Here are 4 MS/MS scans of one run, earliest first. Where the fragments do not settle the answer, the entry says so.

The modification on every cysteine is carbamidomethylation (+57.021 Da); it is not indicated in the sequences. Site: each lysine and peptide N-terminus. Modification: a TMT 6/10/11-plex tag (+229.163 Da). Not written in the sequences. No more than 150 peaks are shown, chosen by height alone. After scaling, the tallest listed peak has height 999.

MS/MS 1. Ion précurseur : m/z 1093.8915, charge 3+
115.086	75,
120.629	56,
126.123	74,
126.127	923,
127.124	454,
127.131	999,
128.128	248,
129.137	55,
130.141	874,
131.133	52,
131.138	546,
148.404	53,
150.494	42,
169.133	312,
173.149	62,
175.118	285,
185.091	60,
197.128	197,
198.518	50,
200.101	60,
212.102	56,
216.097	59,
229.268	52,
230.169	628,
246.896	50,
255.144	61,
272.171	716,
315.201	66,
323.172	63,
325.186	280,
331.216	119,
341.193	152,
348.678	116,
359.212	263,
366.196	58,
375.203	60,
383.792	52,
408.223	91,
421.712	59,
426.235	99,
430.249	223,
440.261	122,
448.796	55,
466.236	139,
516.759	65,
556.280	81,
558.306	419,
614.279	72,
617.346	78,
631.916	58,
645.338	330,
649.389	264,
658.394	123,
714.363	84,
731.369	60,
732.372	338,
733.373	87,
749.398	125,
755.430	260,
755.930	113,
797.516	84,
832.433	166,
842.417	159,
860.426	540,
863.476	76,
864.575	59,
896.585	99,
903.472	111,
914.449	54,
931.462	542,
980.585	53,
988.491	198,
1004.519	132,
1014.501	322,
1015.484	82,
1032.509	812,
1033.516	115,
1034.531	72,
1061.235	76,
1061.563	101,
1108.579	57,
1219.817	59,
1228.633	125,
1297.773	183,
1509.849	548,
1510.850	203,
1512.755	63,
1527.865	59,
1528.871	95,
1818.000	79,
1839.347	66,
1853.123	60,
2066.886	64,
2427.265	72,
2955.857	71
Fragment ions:
175.118	y1 +R
272.171	y2 +P
359.212	b1 +E
430.249	b2 +A
558.306	b3 +Q
645.338	b4 +S
732.372	b5 +S
860.426	b6 +Q
931.462	b7 +A
1032.509	b8 +T
1228.633	b10 +PV
255.144	y2-NH3
341.193	y3-H3PO4
440.261	y4-H3PO4
797.516	y5-H3PO4
896.585	y6-H3PO4
448.796	y6-H3PO4 2+
1297.773	y10-H3PO4
649.389	y10-H3PO4 2+
1509.849	y12-H3PO4
755.430	y12-H3PO4 2+
714.363	b5-H2O
842.417	b6-H2O
1014.501	b8-H2O
1015.484	b8-NH3
331.216	a1
617.346	a4
832.433	a6
903.472	a7
1004.519	a8
1061.235	p-H3PO4 3+
169.133	internal PV-CO
197.128	internal PV
200.101	internal AQ
216.097	internal QS
325.186	internal PVQ
426.235	internal TPVQ
614.279	internal PDSSNI
230.169	whole tag
126.123	reporter ion
126.127	reporter ion
127.124	reporter ion
127.131	reporter ion
128.128	reporter ion
129.137	reporter ion
130.141	reporter ion
131.133	reporter ion
131.138	reporter ion
733.373	b5 isotope
755.930	y12-H3PO4 2+ isotope
1033.516	b8 isotope
1061.563	p-H3PO4 3+ isotope
1510.850	y12-H3PO4 isotope
Interpretation: EAQSSQATPVQTSQPDSSNIVKVS[Phospho]PR - firm
Precursor mass error: -0.7 ppm
Matched intensity: 83%
Organism: Homo sapiens
Stretches of unproven order: P9-V10, Q11-S24

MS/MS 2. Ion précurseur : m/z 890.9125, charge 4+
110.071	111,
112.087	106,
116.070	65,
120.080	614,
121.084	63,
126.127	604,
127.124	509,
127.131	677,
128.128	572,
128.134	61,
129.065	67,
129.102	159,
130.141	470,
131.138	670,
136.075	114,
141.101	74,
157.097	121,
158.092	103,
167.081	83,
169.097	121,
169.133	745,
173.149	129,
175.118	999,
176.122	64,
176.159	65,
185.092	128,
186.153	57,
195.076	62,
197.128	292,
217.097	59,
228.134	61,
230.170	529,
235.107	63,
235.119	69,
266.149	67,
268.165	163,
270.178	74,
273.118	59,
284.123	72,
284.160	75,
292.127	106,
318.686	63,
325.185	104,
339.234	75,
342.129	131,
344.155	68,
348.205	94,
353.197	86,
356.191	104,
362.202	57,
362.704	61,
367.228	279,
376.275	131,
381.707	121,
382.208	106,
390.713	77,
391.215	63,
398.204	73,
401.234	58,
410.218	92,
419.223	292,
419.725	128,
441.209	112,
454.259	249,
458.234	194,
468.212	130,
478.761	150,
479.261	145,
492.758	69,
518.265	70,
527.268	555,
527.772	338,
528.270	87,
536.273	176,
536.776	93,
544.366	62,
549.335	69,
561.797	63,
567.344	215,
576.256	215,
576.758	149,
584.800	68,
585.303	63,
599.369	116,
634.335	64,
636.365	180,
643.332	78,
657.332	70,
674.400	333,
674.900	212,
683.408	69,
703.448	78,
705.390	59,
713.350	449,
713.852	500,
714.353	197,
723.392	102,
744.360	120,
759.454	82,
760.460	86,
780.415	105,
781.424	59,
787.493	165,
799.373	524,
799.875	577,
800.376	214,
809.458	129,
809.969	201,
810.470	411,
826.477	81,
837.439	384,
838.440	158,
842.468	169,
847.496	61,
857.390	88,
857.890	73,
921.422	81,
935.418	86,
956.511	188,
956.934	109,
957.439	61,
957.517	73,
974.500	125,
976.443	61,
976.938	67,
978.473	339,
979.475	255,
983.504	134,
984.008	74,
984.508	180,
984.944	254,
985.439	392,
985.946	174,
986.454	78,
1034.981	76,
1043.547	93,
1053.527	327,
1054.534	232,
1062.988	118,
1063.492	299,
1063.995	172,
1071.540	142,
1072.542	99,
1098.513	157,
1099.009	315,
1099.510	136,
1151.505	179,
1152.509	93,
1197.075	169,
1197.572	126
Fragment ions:
175.118	y1 +R
458.234	y4 +PAD
657.332	y6 +AQ
744.360	y7 +S
441.209	y8 2+ +H
978.473	y9 +P
713.350	y12 2+ +YQR
799.373	y14 2+ +GD
984.944	y18 2+
1062.988	y20 2+ +GV
1098.513	y21 2+ +A
367.228	b1 +H
454.259	b2 +S
567.344	b3 +L
935.418	b7
468.212	b7 2+
158.092	y1-NH3
273.118	y2-NH3
344.155	y3-NH3
549.335	b3-H2O
636.365	b4-H3PO4
318.686	b4-H3PO4 2+
723.392	b5-H3PO4
362.202	b5-H3PO4 2+
780.415	b6-H3PO4
390.713	b6-H3PO4 2+
837.439	b7-H3PO4
419.223	b7-H3PO4 2+
984.508	b8-H3PO4
492.758	b8-H3PO4 2+
1071.540	b9-H3PO4
1151.505	b9-H2O
536.273	b9-H3PO4 2+
576.256	b9-H2O 2+
584.800	b10-H3PO4 2+
634.335	b11-H3PO4 2+
339.234	a1
129.065	internal AG
129.102	internal GV-CO
141.101	internal PA-CO
157.097	internal GV
167.081	internal SP-H2O
169.097	internal PA
169.133	internal PV-CO
185.092	internal SP
197.128	internal PV
217.097	internal FS-H2O
228.134	internal VAG
235.107	internal FS
235.119	internal PH
266.149	internal SPV-H2O
268.165	internal PVA
284.123	internal PAD
284.160	internal SPV
292.127	internal YQ
325.185	internal PVAG
356.191	internal VGAQ
110.071	imm(H)
112.087	imm(R-NH3)
120.080	imm(F)
136.075	imm(Y)
230.170	whole tag
126.127	reporter ion
127.124	reporter ion
127.131	reporter ion
128.128	reporter ion
128.134	reporter ion
130.141	reporter ion
131.138	reporter ion
121.084	imm(F) isotope
176.122	y1 isotope
391.215	b6-H3PO4 2+ isotope
419.725	b7-H3PO4 2+ isotope
536.776	b9-H3PO4 2+ isotope
576.758	b9-H2O 2+ isotope
585.303	b10-H3PO4 2+ isotope
713.852	y12 2+ isotope
714.353	y12 2+ 2nd isotope
781.424	b6-H3PO4 isotope
799.875	y14 2+ isotope
800.376	y14 2+ 2nd isotope
838.440	b7-H3PO4 isotope
979.475	y9 isotope
985.439	y18 2+ isotope
985.946	y18 2+ 2nd isotope
986.454	y18 2+ 3rd isotope
1072.542	b9-H3PO4 isotope
1099.009	y21 2+ isotope
1099.510	y21 2+ 2nd isotope
1152.509	b9-H2O isotope
Interpretation: HSLS[Phospho]SGGFSPVAGVGAQDGDYQRPHSAQPADR - fair or HSLSS[Phospho]GGFSPVAGVGAQDGDYQRPHSAQPADR - speculative
Positional isomers that this scan does not fully resolve.
Organism: Homo sapiens

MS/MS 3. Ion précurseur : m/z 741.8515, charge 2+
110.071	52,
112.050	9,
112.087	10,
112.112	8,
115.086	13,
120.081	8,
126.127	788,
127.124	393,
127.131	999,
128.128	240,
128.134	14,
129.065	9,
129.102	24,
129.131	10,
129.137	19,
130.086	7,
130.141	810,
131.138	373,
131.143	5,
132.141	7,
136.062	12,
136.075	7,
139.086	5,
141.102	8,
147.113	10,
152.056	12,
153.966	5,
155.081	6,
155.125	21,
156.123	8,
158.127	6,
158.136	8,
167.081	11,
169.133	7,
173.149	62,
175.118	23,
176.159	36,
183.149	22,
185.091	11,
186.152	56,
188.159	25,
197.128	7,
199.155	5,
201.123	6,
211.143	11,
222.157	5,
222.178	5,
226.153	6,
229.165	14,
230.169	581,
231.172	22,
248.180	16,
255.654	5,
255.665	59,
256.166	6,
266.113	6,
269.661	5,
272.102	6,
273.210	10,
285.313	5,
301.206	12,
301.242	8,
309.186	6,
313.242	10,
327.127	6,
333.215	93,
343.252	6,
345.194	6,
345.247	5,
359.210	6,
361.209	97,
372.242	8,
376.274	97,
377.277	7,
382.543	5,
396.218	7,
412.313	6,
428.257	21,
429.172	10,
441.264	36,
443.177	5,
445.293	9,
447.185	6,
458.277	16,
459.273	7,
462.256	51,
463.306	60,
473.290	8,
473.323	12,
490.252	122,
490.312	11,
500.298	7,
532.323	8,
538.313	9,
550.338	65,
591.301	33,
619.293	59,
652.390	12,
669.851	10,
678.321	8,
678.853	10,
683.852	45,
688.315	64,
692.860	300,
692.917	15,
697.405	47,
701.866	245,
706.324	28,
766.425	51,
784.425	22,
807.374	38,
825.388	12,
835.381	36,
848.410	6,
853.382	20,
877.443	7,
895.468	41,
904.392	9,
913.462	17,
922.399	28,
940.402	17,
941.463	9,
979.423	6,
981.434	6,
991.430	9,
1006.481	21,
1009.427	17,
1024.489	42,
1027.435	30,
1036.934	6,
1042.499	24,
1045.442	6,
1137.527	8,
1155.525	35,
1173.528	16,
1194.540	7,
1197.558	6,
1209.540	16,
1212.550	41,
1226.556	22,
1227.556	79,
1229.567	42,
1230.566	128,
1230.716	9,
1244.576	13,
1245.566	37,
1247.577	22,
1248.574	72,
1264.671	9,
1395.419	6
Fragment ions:
376.274	y1 +K
463.306	y2 +S
550.338	y3 +S
697.405	y4 +F
361.209	b1 +M
490.252	b2 +E
619.293	b3 +E
445.293	y2-H2O
532.323	y3-H2O
766.425	y5-H3PO4
895.468	y6-H3PO4
688.315	b4-H3PO4
835.381	b5-H3PO4
333.215	a1
462.256	a2
591.301	a3
692.860	p-H3PO4 2+
120.081	imm(F)
230.169	whole tag
126.127	reporter ion
127.124	reporter ion
127.131	reporter ion
128.128	reporter ion
128.134	reporter ion
129.131	reporter ion
129.137	reporter ion
130.141	reporter ion
131.138	reporter ion
131.143	reporter ion
132.141	reporter ion isotope
231.172	whole tag isotope
377.277	y1 isotope
Interpretation: MEES[Phospho]FSSK - good
Precursor mass error: +0.4 ppm
Matched intensity: 71%
Organism: Homo sapiens
Stretches of unproven order: none

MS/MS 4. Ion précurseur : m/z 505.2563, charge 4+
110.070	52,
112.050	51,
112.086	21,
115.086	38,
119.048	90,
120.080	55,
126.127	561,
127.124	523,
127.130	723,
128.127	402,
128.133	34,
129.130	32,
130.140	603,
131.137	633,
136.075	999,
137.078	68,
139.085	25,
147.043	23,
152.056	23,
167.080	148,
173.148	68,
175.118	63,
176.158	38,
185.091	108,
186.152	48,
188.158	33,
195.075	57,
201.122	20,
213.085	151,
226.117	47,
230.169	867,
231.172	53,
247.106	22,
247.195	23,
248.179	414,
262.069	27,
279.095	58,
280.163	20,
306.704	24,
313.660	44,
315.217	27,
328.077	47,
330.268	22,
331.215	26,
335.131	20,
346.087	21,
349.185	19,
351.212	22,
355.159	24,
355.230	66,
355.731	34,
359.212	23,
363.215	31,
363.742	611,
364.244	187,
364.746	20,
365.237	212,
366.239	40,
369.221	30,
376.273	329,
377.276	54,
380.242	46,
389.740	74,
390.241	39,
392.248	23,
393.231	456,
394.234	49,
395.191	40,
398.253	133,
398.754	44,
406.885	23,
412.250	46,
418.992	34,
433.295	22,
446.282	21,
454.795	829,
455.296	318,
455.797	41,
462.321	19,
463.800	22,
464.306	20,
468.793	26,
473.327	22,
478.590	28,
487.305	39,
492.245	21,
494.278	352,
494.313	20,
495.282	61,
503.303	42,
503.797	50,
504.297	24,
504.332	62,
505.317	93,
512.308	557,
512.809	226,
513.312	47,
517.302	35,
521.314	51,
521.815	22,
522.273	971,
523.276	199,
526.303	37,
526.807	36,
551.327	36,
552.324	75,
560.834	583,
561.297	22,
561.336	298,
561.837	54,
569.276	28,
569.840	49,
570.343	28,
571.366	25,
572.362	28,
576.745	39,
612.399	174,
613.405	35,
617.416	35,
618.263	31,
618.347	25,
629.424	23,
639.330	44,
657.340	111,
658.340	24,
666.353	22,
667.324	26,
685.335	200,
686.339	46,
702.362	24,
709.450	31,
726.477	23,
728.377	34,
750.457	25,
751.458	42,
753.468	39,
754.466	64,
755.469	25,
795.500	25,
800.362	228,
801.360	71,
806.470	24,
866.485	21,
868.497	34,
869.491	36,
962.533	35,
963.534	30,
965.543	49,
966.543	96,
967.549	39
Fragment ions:
376.273	y1 +K
629.424	y3 +PR
315.217	y3 2+
726.477	y4 +P
363.742	y4 2+
561.297	y7 2+ +DIS[Phospho]
406.885	y8 3+ +P
393.231	b1 +Y
522.273	b2 +E
685.335	b3 +Y
800.362	b4 +D
612.399	y3-NH3
306.704	y3-NH3 2+
709.450	y4-NH3
355.230	y4-NH3 2+
795.500	y5-H3PO4
398.253	y5-H3PO4 2+
454.795	y6-H3PO4 2+
512.308	y7-H3PO4 2+
560.834	y8-H3PO4 2+
618.347	y9-H3PO4 2+
667.324	b3-H2O
365.237	a1
494.278	a2
657.340	a3
185.091	internal DP-CO
213.085	internal DP
279.095	internal YD
351.212	internal PPR
112.086	imm(R-NH3)
136.075	imm(Y)
230.169	whole tag
126.127	reporter ion
127.124	reporter ion
127.130	reporter ion
128.127	reporter ion
128.133	reporter ion
129.130	reporter ion
130.140	reporter ion
131.137	reporter ion
137.078	imm(Y) isotope
231.172	whole tag isotope
355.731	y4-NH3 2+ isotope
364.244	y4 2+ isotope
364.746	y4 2+ 2nd isotope
366.239	a1 isotope
377.276	y1 isotope
394.234	b1 isotope
398.754	y5-H3PO4 2+ isotope
455.296	y6-H3PO4 2+ isotope
455.797	y6-H3PO4 2+ 2nd isotope
495.282	a2 isotope
512.809	y7-H3PO4 2+ isotope
513.312	y7-H3PO4 2+ 2nd isotope
523.276	b2 isotope
561.336	y8-H3PO4 2+ isotope
561.837	y8-H3PO4 2+ 2nd isotope
613.405	y3-NH3 isotope
658.340	a3 isotope
686.339	b3 isotope
801.360	b4 isotope
Interpretation: YEYDPDIS[Phospho]PPRK - firm
Precursor mass error: -0.1 ppm
Matched intensity: 79%
Organism: Homo sapiens
Stretches of unproven order: D6-S8, P10-R11

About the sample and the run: The material is from Homo sapiens. Digestion protease: trypsin. The instrument used was Q Exactive.